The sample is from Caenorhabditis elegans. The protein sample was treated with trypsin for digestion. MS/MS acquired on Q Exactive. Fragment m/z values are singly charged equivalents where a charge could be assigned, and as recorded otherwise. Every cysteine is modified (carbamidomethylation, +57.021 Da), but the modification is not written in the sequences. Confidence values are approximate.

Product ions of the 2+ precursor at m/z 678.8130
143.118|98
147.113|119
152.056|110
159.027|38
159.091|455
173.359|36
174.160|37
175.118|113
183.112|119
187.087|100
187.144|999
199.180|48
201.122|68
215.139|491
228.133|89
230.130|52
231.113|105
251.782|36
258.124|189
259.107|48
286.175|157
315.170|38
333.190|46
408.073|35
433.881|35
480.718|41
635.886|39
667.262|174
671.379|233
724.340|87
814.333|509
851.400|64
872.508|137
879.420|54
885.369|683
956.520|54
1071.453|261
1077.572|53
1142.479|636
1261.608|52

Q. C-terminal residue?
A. R (arginine).

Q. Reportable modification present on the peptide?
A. No, none.

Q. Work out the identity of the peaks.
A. [(175.118, "y1 +R"), (667.262, "y5"), (814.333, "y6 +F"), (885.369, "y7 +A"), (1071.453, "y8 +W"), (1142.479, "y9 +A"), (215.139, "b2 +TI"), (286.175, "b3 +A"), (187.144, "a2"), (230.130, "internal-AW-CO"), (258.124, "internal-AW"), (159.091, "imm(W)")]

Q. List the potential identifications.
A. TIAWAFSNMCR - 0.99

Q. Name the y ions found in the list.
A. y1, y5, y6, y7, y8 and y9.

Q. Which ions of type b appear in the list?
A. b2 and b3.

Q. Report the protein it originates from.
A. Importin subunit alpha-2 (ima-2, P91276), residues 238 to 248.